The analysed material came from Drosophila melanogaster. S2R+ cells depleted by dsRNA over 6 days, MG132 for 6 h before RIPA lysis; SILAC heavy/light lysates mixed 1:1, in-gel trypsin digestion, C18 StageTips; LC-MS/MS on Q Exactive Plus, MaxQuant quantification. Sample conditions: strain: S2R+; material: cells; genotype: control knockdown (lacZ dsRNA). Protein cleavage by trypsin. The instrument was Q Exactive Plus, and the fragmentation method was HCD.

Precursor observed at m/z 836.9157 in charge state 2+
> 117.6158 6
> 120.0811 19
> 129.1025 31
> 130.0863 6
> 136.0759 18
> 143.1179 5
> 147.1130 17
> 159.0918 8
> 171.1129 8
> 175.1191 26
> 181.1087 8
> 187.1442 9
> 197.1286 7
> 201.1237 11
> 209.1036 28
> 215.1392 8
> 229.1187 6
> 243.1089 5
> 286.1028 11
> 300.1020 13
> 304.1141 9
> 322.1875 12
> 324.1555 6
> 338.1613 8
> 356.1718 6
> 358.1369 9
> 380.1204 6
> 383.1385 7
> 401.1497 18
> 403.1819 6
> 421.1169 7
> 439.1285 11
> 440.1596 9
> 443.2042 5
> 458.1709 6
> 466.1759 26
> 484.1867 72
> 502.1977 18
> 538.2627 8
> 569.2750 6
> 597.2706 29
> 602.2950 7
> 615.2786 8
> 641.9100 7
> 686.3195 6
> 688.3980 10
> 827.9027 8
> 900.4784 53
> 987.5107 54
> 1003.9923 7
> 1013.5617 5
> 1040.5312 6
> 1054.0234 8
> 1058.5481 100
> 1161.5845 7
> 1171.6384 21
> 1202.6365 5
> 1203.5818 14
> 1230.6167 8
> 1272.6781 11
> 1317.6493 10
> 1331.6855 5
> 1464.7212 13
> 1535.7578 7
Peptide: C[+125.0477]ATTIASPDLETAVR (99%)
PTMs: N-ethylmaleimide on C1 | Elemental formula: C70H117N19O26S | Share of listed intensity explained: 56% | Bonds covered: 8 of 14 | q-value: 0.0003 | Observed mass: 1671.817 Da
Peak labels:
| m/z | ion |
|---|---|
| 175.12 | y1 |
| 688.40 | y6 |
| 900.48 | y8 |
| 987.51 | y9 |
| 1058.55 | y10 |
| 1171.64 | y11 |
| 1272.68 | y12 |
| 300.10 | b2 |
| 401.15 | b3 |
| 502.20 | b4 |
| 615.28 | b5 |
| 686.32 | b6 |
| 1040.53 | y10-H2O |
| 383.14 | b3-H2O |
| 484.19 | b4-H2O |
| 597.27 | b5-H2O |
| 827.90 | precursor-H2O^2+ |
| 143.12 | internal AV-CO |
| 171.11 | internal AV |
| 187.14 | internal TI-CO |
| 197.13 | internal TI-H2O |
| 201.12 | internal DL-CO |
| 215.14 | internal TI |
| 229.12 | internal DL |